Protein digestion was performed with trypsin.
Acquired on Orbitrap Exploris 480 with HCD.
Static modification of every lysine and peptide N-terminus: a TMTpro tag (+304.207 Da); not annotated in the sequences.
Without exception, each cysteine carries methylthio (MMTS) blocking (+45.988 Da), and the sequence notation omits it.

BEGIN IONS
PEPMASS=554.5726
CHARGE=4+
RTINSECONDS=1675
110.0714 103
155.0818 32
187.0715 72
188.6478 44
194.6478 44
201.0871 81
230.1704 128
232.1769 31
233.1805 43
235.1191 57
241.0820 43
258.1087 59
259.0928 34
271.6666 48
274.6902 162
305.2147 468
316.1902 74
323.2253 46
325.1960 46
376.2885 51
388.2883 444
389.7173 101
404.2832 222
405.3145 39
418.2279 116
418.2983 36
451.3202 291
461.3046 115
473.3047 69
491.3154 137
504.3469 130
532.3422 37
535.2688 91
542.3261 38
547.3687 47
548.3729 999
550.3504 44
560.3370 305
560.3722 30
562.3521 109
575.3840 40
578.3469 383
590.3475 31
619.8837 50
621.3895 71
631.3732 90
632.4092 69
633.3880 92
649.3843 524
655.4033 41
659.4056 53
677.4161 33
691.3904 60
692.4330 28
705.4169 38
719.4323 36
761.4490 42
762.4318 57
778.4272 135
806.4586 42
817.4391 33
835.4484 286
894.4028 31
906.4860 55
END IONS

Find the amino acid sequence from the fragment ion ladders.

A precursor at m/z 554.5726 with charge 4+ means a neutral mass of 2214.261 Da.

In the y series, reading runs from the C-terminus and begins at water plus a proton (19.018):
y1 451.3202: +432.3024 = K(+304.21)
y2 548.3729: +97.0527 = P
y3 677.4161: +129.0432 = E
y4 806.4586: +129.0425 = E
Whole peptide (MH+) minus the last y ion: 1408.81 = an unassigned stretch

The b-ion series, read from the N-terminus, with a start of 1.007 (one proton):
b1 404.2832: +403.2759 = V with the terminal +304.21
b2 491.3154: +87.0322 = S
b3 578.3469: +87.0315 = S
b4 649.3843: +71.0374 = A
b5 778.4272: +129.0429 = E
b6 835.4484: +57.0212 = G
b7 906.4860: +71.0376 = A

Given the precursor mass, the b ion at 906.4860 and the y ion at 806.4586 break bonds that are 503.33 apart: a mass that would fit A + K(+304.21)

Together the steps give VSSAEGA(503.33 Da)EEPK, with each open stretch written as its mass.

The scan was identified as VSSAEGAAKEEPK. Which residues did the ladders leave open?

- AK[TMTpro]: calculated 503.339, observed 503.33
Total: 2214.268 Da calculated, 2214.261 Da from the precursor.

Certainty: near certain, 99%
Peaks accounted for:
* 187.0715 = EG internal
* 201.0871 = AE internal
* 241.0820 = EE-H2O internal
* 258.1087 = AEG internal
* 259.0928 = EE internal
* 274.6902 = y2^2
* 305.2147 = intact tag
* 376.2885 = a1
* 404.2832 = b1
* 451.3202 = y1
* 473.3047 = b2-H2O
* 491.3154 = b2
* 504.3469 = AK internal
* 548.3729 = y2
* 550.3504 = a3
* 560.3370 = b3-H2O
* 562.3521 = KE internal
* 575.3840 = AAK internal
* 578.3469 = b3
* 619.8837 = y5^2
* 621.3895 = a4
* 631.3732 = b4-H2O
* 632.4092 = GAAK internal
* 633.3880 = AKE internal
* 649.3843 = b4
* 655.4033 = y6^2
* 659.4056 = y3-H2O
* 677.4161 = y3
* 691.3904 = KEE internal
* 705.4169 = b9^2
* 719.4323 = y8^2
* 762.4318 = AKEE internal
* 778.4272 = b5
* 806.4586 = y4
* 817.4391 = b6-H2O
* 835.4484 = b6
* 906.4860 = b7